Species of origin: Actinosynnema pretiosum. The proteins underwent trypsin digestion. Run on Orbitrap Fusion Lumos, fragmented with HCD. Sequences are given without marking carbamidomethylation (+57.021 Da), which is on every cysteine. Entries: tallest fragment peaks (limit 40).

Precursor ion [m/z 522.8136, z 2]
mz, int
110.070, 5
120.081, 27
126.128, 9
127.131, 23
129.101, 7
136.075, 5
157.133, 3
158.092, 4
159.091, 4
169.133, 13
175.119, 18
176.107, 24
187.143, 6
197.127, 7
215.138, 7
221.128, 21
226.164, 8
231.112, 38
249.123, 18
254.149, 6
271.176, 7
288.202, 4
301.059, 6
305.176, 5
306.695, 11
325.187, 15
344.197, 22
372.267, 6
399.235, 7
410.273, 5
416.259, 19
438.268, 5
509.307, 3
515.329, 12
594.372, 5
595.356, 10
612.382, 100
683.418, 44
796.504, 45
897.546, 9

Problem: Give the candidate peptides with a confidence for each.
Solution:
1. FTLAPVGAIR, confident

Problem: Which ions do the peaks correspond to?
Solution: 120.081 imm F, 158.092 y1-NH3, 169.133 PV-CO internal, 175.119 y1, 187.143 TL-CO internal, 197.127 PV internal, 215.138 TL internal, 221.128 a2, 231.112 b2-H2O, 249.123 b2, 254.149 PVG internal, 271.176 y2-NH3, 288.202 y2, 306.695 y6^2+, 325.187 APVG internal, 344.197 b3-H2O, 399.235 y4-NH3, 416.259 y4, 438.268 PVGAI internal, 515.329 y5, 595.356 y6-NH3, 612.382 y6, 683.418 y7, 796.504 y8, 897.546 y9